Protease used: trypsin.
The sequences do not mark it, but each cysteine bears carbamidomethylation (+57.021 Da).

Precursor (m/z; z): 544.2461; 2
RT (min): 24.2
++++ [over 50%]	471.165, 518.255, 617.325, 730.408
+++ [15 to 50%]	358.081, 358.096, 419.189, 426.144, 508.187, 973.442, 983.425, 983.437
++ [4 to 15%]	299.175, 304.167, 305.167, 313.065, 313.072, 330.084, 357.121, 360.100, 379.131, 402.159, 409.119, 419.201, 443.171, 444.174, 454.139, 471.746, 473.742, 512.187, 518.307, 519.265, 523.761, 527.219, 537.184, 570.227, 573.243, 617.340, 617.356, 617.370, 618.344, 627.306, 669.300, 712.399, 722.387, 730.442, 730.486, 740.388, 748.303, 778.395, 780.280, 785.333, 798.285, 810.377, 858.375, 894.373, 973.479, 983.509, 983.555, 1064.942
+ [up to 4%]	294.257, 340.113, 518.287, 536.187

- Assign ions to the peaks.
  {"y2": 304.167, "a2": 330.084, "int. Y(+79.97)I": 357.121, "b2": 358.081, "y3-NH3": 402.159, "y3": 419.189, "a3": 443.171, "b3-NH3": 454.139, "b3": 471.165, "y4": 518.255, "b4": 570.227, "y5": 617.325, "b5": 669.300, "y6-H2O": 712.399, "y6": 730.408, "y7": 973.442}

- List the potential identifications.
  NY(+79.97)IVVDER [0.99]